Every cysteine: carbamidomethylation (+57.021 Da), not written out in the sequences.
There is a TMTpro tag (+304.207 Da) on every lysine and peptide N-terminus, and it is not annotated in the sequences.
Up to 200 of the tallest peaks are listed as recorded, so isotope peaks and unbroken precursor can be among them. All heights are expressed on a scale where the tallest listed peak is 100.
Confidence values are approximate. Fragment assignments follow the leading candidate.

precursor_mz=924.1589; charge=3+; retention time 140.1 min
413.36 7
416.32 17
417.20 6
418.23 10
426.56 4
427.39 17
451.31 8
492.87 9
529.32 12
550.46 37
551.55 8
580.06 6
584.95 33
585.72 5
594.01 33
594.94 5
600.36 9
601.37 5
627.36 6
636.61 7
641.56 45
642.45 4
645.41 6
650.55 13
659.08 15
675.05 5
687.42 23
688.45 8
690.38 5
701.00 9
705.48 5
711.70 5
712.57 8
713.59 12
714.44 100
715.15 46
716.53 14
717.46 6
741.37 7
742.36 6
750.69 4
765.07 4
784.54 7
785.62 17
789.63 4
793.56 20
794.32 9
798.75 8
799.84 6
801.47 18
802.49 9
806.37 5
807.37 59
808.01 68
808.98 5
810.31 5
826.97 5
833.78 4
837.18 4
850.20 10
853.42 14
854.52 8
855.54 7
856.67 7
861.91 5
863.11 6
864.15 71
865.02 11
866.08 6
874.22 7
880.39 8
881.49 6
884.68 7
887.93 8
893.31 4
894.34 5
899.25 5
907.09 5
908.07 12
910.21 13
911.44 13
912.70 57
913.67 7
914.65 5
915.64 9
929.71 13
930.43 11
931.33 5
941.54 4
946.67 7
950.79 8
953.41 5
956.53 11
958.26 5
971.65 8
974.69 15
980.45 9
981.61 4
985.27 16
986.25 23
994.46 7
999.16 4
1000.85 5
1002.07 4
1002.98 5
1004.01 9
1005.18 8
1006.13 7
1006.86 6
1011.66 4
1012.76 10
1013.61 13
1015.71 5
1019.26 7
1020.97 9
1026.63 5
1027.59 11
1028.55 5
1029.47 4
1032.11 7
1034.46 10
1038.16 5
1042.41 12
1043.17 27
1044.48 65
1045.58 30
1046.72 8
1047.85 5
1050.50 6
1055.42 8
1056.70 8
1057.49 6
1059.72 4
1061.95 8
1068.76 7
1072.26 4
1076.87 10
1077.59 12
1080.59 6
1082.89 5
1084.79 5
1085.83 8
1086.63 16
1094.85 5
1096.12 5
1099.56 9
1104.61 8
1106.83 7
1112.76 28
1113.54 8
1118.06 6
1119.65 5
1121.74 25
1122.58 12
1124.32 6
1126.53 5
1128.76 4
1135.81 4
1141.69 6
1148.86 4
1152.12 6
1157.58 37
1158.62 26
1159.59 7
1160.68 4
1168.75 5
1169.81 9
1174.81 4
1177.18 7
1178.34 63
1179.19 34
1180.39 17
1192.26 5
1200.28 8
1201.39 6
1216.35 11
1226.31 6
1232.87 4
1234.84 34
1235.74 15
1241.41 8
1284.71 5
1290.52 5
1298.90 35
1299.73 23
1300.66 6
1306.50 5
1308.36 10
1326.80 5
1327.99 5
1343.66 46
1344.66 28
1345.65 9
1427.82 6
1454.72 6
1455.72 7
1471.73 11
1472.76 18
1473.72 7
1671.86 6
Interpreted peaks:
m/z 416.32: y3
m/z 417.20: y3 M+1
m/z 418.23: b1
m/z 427.39: b5 2+
m/z 492.87: b6 2+
m/z 529.32: y4
m/z 550.46: b7 2+
m/z 594.01: b8 2+
m/z 600.36: y5
m/z 601.37: y5 M+1
m/z 645.41: b3
m/z 650.55: b9 2+
m/z 687.42: y6
m/z 688.45: y6 M+1
m/z 714.44: b10 2+
m/z 716.53: b4
m/z 717.46: b4 M+1
m/z 801.47: y7
m/z 802.49: y7 M+1
m/z 807.37: b11 2+
m/z 853.42: b5
m/z 854.52: b5 M+1
m/z 864.15: b12 2+
m/z 1042.41: b15 2+
m/z 1044.48: y9
m/z 1045.58: y9 M+1
m/z 1099.56: b7
m/z 1121.74: b17 2+
m/z 1157.58: y10
m/z 1158.62: y10 M+1
m/z 1178.34: b18 2+
m/z 1234.84: b19 2+
m/z 1298.90: b20 2+
m/z 1343.66: y11
m/z 1344.66: y11 M+1
m/z 1427.82: b10
m/z 1471.73: y12
m/z 1671.86: y14
Top candidate: ILNAHMDSLQWIDQNSALLQR
Assignment confidence: very strong, 99%
Alternative assignments: n/a
Modifications: only the fixed ones | Chemical formula: C115[13C]7H197N33[15N]2O36S | Monoisotopic mass: 2769.4557 Da | Share of listed intensity explained: 39% | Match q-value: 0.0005 | Protein: Nuclear pore glycoprotein p62 (NUP62, P37198) | Residues: 477-497 | Taxon: Homo sapiens

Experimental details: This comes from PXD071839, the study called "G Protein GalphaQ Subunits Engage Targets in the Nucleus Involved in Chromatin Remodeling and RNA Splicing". Material from Homo sapiens was analysed. Experimental condition: strain: HEK293A; material: cells; extract: streptavidin pulldown of biotinylated proteins; multiplexed conditions: Galphaq(Q209L)-TurboID, Galphaq(wild type)-TurboID, TurboID-CaaX control. Proteolysis: trypsin. Setup: Orbitrap Fusion, CID. The fragment scans are low resolution (about ±0.5 m/z).